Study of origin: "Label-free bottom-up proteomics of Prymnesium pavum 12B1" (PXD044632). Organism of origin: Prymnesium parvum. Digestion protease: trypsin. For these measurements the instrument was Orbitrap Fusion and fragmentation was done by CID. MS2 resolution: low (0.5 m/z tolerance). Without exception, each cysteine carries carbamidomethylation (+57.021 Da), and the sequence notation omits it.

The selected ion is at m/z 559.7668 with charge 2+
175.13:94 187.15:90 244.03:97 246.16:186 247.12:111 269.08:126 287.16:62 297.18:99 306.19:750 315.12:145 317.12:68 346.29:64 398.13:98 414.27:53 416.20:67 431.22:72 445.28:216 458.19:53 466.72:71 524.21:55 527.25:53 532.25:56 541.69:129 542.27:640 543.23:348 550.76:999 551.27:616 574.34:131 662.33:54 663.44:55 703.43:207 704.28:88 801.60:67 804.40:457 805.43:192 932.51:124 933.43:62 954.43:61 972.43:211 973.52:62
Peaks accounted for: 187.15: b2, 244.03: b3, 246.16: y2, 287.16: a4, 297.18: b4-H2O, 315.12: b4, 317.12: y3, 398.13: b5-H2O, 416.20: b5, 445.28: y4, 466.72: y9^2+, 524.21: y10^2+, 527.25: b6-H2O, 550.76: p-H2O^2+, 574.34: y5, 703.43: y6, 704.28: y6 isotope, 804.40: y7, 805.43: y7 isotope, 932.51: y9, 933.43: y9 isotope, 954.43: b10-H2O, 972.43: b10, 973.52: b10 isotope
Top hit: ADGATEEQAVK
Confidence in the match: 99%
PTMs: none
Calculated monoisotopic mass: 1117.5251 Da
Mass error: -5.4 ppm
From protein: cGMP-dependent protein kinase (AB1Y20_003883, A0AB34J666)
Protein's organism: Prymnesium parvum
Measured neutral mass: 1117.519 Da
Order not fixed by the main ion series: none